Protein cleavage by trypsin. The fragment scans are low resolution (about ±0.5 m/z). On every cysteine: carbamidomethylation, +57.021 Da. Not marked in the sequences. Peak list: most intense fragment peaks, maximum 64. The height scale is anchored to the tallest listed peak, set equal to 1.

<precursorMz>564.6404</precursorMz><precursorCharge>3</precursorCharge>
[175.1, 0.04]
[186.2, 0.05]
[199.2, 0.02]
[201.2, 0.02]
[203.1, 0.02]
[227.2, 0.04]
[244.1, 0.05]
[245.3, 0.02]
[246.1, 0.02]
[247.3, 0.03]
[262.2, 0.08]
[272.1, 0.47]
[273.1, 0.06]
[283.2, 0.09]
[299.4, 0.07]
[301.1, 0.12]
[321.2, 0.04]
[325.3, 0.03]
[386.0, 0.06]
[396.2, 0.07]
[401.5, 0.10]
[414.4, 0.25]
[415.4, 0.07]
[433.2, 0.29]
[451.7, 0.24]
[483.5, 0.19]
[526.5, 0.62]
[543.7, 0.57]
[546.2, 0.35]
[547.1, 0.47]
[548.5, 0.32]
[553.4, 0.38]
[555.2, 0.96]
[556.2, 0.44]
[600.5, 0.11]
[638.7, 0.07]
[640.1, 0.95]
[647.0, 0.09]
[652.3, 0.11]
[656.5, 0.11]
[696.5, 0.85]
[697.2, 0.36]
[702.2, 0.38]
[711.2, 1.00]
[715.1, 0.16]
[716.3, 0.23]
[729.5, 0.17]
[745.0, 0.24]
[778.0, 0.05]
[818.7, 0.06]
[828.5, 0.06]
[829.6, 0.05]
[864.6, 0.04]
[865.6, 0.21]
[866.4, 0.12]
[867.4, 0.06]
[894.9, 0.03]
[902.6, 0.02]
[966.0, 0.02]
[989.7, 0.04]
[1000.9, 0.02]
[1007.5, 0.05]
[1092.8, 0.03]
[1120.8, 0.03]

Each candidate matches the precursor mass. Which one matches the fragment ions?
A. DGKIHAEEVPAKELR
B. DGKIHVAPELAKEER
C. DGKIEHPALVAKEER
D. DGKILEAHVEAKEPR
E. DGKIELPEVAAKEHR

D, that is, DGKILEAHVEAKEPR.

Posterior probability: 0.99
Peaks accounted for: {"y1 +R": 175.1, "y2 +P": 272.1, "y3 +E": 401.5, "y3(2+)": 201.2, "y5 +AK": 600.5, "y6 +E": 729.5, "y7 +V": 828.5, "y8(2+) +H": 483.5, "y11(2+) +LEA": 640.1, "y12(2+) +I": 696.5, "y14(3+) +GK": 526.5, "b3 +DGK": 301.1, "b4 +I": 414.4, "b6 +LE": 656.5, "b8 +AH": 864.6, "b8(2+)": 433.2, "b10(2+) +VE": 547.1, "b13(2+) +AKE": 711.2, "b4-H2O": 396.2, "b4+i": 415.4}